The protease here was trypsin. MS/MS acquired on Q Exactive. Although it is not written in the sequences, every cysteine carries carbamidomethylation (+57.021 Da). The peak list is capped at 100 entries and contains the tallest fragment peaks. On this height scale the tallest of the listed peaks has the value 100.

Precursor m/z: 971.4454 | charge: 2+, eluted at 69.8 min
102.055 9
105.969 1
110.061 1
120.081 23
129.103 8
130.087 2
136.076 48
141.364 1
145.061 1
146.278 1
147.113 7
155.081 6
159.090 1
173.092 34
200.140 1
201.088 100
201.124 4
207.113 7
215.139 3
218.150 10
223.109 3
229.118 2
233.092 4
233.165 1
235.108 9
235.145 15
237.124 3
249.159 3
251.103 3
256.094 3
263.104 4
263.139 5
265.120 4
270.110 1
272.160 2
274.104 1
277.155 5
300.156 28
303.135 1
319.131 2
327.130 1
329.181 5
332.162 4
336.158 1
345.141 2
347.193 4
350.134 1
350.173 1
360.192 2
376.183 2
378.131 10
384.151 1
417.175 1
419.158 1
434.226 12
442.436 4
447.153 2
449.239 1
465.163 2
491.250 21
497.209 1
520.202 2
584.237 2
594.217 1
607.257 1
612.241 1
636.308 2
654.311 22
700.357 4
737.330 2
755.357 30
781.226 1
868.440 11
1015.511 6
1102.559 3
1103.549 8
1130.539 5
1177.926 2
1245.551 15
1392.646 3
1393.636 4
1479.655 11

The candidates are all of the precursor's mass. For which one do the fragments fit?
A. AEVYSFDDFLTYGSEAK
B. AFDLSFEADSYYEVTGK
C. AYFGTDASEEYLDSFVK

A (AEVYSFDDFLTYGSEAK).

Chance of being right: 0.99
Peak assignments:
102.055  imm(E)
120.081  imm(F)
129.103  y1-18
130.087  y1-17
136.076  imm(Y)
145.061  int(GS)
147.113  y1
173.092  a2
200.140  y2-18
201.088  b2
201.124  y2-17
207.113  int(SF-28)
215.139  int(LT)
218.150  y2
223.109  int(YS-28)
229.118  int(EV)
233.092  int(YS-18)
235.108  int(SF)
235.145  int(VY-28)
237.124  int(TY-28)
251.103  int(YS)
256.094  int(GSE-18)
263.104  int(FD)
263.139  int(VY)
265.120  int(TY)
272.160  a3
274.104  int(GSE)
300.156  b3
329.181  y3-18
332.162  int(VYS-18)
345.141  int(GSEA)
347.193  y3
350.134  int(SFD)
350.173  int(VYS)
378.131  int(FDD)
434.226  y4
465.163  int(SFDD)
491.250  y5
636.308  y6-18
654.311  y6
755.357  y7
868.440  y8
1015.511  y9
1130.539  y10
1392.646  y12
1479.655  y13